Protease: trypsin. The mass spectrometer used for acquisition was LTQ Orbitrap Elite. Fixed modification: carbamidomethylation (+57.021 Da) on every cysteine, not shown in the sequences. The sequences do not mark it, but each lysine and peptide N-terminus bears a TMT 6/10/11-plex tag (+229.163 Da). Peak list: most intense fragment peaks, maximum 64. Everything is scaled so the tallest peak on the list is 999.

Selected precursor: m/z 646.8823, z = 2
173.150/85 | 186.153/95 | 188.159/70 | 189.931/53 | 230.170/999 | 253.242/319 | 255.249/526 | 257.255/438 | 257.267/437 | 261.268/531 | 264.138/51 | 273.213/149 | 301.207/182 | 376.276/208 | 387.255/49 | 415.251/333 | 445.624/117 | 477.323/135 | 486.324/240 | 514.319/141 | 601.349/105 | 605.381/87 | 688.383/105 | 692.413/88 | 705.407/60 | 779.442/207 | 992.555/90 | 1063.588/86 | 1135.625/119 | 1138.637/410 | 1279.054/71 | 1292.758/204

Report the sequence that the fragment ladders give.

In neutral form, the 2+ precursor at m/z 646.8823 has a mass of 1291.750 Da.

y ions, from the C-terminus, starting at water plus a proton (19.018):
y1 376.276: +357.258 = K(+229.16)
y2 477.323: +101.047 = T
y3 605.381: +128.058 = Q
y4 692.413: +87.032 = S
y5 779.442: +87.029 = S
y7 992.555: +213.113 = maybe G + R, or N + V; order not shown
The gap from the last y ion to the whole peptide (MH+) is 300.20, which corresponds to A with the terminal +229.16

Reading from the N-terminal end, the b series starts at a proton (1.007):
b1 301.207: +300.200 = A with the terminal +229.16
b2 415.251: +114.044 = N
b3 514.319: +99.068 = V
b4 601.349: +87.030 = S
b5 688.383: +87.034 = S
End of the b ladder to MH+ - H2O: 586.36 = residues left unassigned

The peptide comes out as ANVSSQTK, calculated mass 1291.750 Da.

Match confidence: confident
Fragment ions: intact tag = 230.170; a1 = 273.213; b1 = 301.207; y1 = 376.276; a2 = 387.255; b2 = 415.251; y2 = 477.323; a3 = 486.324; b3 = 514.319; b4 = 601.349; y3 = 605.381; b5 = 688.383; y4 = 692.413; y5 = 779.442; y7 = 992.555; precursor = 1292.758